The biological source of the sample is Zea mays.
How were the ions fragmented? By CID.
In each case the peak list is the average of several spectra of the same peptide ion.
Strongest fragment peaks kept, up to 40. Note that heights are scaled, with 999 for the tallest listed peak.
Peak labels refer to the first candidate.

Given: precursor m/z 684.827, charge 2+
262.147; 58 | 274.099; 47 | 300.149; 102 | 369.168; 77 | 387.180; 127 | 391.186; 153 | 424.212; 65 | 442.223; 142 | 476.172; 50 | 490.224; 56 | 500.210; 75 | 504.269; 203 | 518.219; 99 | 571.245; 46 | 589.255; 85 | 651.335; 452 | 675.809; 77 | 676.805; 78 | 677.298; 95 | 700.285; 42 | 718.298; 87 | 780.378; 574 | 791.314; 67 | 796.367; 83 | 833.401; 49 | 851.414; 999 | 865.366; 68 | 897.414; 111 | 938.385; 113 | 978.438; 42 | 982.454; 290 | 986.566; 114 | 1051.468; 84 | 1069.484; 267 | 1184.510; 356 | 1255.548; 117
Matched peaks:
* 262.147 = y2 +SR
* 391.186 = y3 +E
* 504.269 = y4 +I
* 651.335 = y5 +F
* 780.378 = y6 +E
* 851.414 = y7 +A
* 982.454 = y8 +M
* 1069.484 = y9 +S
* 1184.510 = y10 +D
* 1255.548 = y11 +A
* 300.149 = b3 +LAD
* 387.180 = b4 +S
* 518.219 = b5 +M
* 589.255 = b6 +A
* 718.298 = b7 +E
* 865.366 = b8 +F
* 978.438 = b9 +I
* 833.401 = y7-H2O
* 1051.468 = y9-H2O
* 369.168 = b4-H2O
* 500.210 = b5-H2O
* 571.245 = b6-H2O
* 700.285 = b7-H2O
* 490.224 = a5
* 675.809 = precursor-H2O++
* 274.099 = internal-ADS
Shortlist: {"LADSMAEFIESR": 0.99}
Molecular formula: C58H93N15O21S
Bond coverage: 10 of 11